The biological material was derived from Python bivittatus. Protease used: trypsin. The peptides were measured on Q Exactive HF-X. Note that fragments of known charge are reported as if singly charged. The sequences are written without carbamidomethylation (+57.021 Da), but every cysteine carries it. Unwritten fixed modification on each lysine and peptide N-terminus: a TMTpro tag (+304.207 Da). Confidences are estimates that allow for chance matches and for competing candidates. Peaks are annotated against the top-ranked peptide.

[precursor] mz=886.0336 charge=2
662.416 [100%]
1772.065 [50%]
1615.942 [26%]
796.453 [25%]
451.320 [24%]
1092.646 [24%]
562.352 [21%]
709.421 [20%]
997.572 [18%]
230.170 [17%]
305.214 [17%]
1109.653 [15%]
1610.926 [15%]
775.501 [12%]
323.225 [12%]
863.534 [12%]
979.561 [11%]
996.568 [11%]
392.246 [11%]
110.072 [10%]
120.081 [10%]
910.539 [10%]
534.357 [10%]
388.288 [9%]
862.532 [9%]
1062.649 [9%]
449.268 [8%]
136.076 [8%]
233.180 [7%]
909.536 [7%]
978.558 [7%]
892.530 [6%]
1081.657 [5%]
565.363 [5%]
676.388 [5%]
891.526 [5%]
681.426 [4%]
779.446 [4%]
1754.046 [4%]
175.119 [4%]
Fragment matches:
- 662.416: y3
- 796.453: b5
- 451.320: y1
- 562.352: b3
- 709.421: b4
- 305.214: tag ion
- 1109.653: b8
- 775.501: y4
- 996.568: b7
- 392.246: b1
- 120.081: imm. F
- 534.357: a3
- 862.532: y5
- 1062.649: y7
- 449.268: b2
- 909.536: b6
- 978.558: b7-18
- 1081.657: a8
- 565.363: y2
- 891.526: b6-18
- 681.426: a4
Candidate: SGLFSISLPNK (0.99)
Theoretical neutral mass: 1770.0537 Da
Precursor error: -0.6 ppm
Intensity explained: 57%
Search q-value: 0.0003
Protein: Very-long-chain (3R)-3-hydroxyacyl-CoA dehydratase (HACD2, A0A9F2KT75)
Protein positions: 182-192
Observed mass: 1770.053 Da
Residues whose order the peaks leave open: none